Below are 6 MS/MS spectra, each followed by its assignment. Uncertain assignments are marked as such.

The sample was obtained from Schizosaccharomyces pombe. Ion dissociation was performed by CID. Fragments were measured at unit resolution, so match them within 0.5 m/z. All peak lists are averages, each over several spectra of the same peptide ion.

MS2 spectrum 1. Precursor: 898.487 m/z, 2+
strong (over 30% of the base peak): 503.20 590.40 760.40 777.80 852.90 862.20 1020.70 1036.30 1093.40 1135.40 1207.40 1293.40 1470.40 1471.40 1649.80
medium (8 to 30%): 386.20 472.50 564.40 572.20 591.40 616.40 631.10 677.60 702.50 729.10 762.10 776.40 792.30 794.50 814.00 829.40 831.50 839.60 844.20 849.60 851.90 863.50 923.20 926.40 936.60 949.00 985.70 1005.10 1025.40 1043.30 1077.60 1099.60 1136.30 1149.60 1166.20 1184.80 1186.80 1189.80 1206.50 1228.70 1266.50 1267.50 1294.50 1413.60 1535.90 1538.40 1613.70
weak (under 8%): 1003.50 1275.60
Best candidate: VLIGFMDIFGLSDQIK (0.99)
Calculated mass: 1794.9590 Da
Matched intensity: 51%
Species: Schizosaccharomyces pombe
Assigned peaks:
y4	503.20
y5-18	572.20
y5	590.40
y5 iso1	591.40
y7	760.40
b7	776.40
y14^2+	792.30
y9-17	1003.50
y9	1020.70
b9	1036.30
b10	1093.40
y10	1135.40
y10 iso1	1136.30
b11	1206.50
y11	1266.50
y11 iso1	1267.50
b12-18	1275.60
b12	1293.40
b12 iso1	1294.50
y12	1413.60
y13	1470.40
y13 iso1	1471.40
b15	1649.80

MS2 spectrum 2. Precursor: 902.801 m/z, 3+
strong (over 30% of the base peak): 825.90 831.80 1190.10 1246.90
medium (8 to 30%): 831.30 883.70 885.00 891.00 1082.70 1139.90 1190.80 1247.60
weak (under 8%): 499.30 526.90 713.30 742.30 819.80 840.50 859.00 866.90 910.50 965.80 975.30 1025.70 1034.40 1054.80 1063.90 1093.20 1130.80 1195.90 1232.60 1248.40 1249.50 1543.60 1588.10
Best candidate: TIITNNTEYAFAEGEEPLLVEKPK (0.90)
Calculated mass: 2705.3800 Da
Matched intensity: 60%
Species: Schizosaccharomyces pombe
Assigned peaks:
y22^3+	831.80
b16-18^2+	883.70
y16^2+	910.50
y17^2+	975.30
y18^2+	1025.70
y19^2+	1082.70
y20-18^2+	1130.80
y20^2+	1139.90
y21^2+	1190.10
b22^2+	1232.60
y22^2+	1246.90

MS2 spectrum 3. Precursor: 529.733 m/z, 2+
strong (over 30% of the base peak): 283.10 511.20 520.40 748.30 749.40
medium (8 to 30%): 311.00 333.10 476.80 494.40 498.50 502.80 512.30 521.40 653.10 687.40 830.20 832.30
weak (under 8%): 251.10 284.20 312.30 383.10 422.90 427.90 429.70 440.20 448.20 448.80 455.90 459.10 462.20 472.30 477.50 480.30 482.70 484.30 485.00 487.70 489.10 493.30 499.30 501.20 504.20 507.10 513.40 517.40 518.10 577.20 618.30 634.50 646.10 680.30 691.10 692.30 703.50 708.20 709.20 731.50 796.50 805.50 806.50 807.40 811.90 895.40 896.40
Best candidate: YFGNDEWK (0.99)
Calculated mass: 1057.4505 Da
Matched intensity: 41%
Species: Schizosaccharomyces pombe
Assigned peaks:
a2	283.10
b2	311.00
y2	333.10
y3	462.20
precursor-18^2+	520.40
y4	577.20
b6-18	708.20
b6-17	709.20
y6	748.30
y6 iso1	749.40

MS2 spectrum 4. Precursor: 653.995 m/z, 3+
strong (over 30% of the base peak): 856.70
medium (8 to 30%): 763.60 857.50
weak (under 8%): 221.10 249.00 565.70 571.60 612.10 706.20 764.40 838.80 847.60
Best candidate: TFWDSTGGLWVQGALHGK (0.60)
Assigned peaks:
a2	221.10
b2	249.00
y16^3+	571.60
y14^2+	706.20
y15^2+	763.60
y16-18^2+	847.60
y16^2+	856.70

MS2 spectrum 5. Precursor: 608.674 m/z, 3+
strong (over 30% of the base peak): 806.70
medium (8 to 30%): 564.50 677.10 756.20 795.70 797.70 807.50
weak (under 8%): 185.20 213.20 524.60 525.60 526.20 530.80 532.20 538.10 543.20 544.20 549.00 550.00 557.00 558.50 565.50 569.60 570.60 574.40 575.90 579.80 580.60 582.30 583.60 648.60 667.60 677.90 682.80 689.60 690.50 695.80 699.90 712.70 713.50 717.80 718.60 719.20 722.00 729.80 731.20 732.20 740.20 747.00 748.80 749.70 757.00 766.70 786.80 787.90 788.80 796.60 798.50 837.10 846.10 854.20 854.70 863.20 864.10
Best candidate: VITSAGHRIVRSIAQTD (0.99)
Calculated mass: 1823.0013 Da
Matched intensity: 54%
Species: Schizosaccharomyces pombe
Assigned peaks:
a2	185.20
b16^3+	564.50
y10^2+	579.80
y12^2+	677.10
y14^2+	756.20
b15^2+	795.70
y15-18^2+	797.70
y15^2+	806.70
b16^2+	846.10
y16^2+	863.20

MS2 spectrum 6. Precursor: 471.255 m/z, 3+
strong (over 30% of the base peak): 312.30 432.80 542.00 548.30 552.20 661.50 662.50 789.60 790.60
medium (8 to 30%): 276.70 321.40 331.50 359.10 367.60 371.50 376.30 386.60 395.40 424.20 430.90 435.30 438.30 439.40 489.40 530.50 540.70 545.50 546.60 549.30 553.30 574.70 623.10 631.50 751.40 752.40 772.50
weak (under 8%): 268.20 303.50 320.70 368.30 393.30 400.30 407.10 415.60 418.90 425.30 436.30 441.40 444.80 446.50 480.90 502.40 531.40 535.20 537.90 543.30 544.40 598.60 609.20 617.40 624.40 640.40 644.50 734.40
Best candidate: YLSLALESISMGK (0.98)
Calculated mass: 1410.7429 Da
Matched intensity: 32%
Species: Schizosaccharomyces pombe
Assigned peaks:
b6^2+	331.50
y7^2+	376.30
y8^2+	432.80
b8^2+	439.40
b10-18^2+ or b5-18	530.50
y5	535.20
b5	548.30
b5 iso1	549.30
b6	661.50
b6 iso1	662.50
y7	751.40
y7 iso1	752.40
b7-18	772.50